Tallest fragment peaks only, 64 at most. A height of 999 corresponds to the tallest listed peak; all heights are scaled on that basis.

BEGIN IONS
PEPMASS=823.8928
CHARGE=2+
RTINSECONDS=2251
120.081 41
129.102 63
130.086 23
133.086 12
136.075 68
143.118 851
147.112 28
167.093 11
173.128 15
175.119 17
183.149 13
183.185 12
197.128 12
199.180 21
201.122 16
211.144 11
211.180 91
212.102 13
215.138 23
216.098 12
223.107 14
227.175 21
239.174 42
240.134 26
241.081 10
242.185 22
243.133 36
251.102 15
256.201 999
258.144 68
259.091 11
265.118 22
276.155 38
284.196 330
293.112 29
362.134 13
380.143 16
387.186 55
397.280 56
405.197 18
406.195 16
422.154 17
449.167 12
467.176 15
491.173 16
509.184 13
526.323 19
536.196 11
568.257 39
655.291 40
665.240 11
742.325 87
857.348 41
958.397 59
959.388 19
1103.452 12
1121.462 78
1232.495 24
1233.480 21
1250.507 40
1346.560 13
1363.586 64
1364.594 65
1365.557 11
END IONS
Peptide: [Carbamidomethyl]-LLLEYTDSSYEEK
Chance of being right: 70%
Precursor neutral mass: 1645.771 Da
Interpreted peaks:
- a2, 256.201
- a1, 143.118
- b2, 284.196
- y6, 742.325
- y9, 1121.462
- immonium Y, 136.075
- y2-H2O, 258.144
- y11 isotope, 1364.594
- y11, 1363.586
- y1-H2O, 129.102
- y8, 958.397
- b3, 397.280
- y3-H2O, 387.186
- y7, 857.348
- y10, 1250.507
- y5, 655.291
- y4, 568.257
- y2, 276.155
- LE internal, 243.133
- EY internal, 293.112
- y1, 147.112
- y10-H2O, 1232.495
- y1-NH3, 130.086
- LE-CO internal, 215.138
- YT internal, 265.118
- LL internal, 227.175
- y10-NH3, 1233.480
- LL-CO internal, 199.180
- b4, 526.323
- y3, 405.197
- YEE internal, 422.154
- LEY internal, 406.195
- YTD internal, 380.143
- YTDS internal, 467.176
- SY internal, 251.102
- SY-CO internal, 223.107
- y11-NH3, 1346.560
- EYTD internal, 509.184
- YTD-H2O internal, 362.134
- y9-H2O, 1103.452
- EE internal, 259.091
- EE-H2O internal, 241.081

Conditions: For digestion, trypsin was used. Fragmentation: HCD.